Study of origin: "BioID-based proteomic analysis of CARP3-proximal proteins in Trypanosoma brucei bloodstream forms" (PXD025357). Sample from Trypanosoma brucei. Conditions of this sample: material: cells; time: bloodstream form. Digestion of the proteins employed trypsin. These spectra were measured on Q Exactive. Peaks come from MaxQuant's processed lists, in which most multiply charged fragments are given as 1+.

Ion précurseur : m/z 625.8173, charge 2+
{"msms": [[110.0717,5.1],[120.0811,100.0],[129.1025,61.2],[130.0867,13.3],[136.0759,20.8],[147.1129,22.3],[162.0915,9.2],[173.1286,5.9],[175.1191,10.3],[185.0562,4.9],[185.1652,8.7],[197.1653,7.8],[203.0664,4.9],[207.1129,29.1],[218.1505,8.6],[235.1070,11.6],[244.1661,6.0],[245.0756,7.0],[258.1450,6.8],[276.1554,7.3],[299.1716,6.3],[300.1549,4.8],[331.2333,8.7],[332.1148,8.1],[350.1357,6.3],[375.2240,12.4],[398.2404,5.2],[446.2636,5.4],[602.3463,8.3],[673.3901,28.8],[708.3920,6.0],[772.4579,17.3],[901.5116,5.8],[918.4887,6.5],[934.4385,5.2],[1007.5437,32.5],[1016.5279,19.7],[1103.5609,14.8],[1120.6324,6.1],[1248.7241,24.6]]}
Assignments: {"immonium F": 120.0811, "y1-H2O+": 129.1025, "y1-NH3+": 130.0867, "y1+": 147.1129, "int(SD-H2O)": 185.0562, "int(SD)": 203.0664, "a2+": 207.1129, "b2+": 235.1070, "int(DE)": 245.0756, "y2-H2O+": 258.1450, "y2+": 276.1554, "int(ANI)": 299.1716, "int(EVA)": 300.1549, "b3+": 350.1357, "y3+": 375.2240, "int(VANI)": 398.2404, "y5+": 602.3463, "y6+": 673.3901, "y7+": 772.4579, "y9+": 1016.5279, "y10+": 1103.5609}
Top hit: FSDEVANIVEK
How sure: 0.99
Formula: C55H87N13O20 | Mass error: +0.8 ppm | Matched intensity: 67% | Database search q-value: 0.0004 | Organism: Trypanosoma brucei | Observed mass: 1249.620 Da | Order not shown by the fragments: N7-I8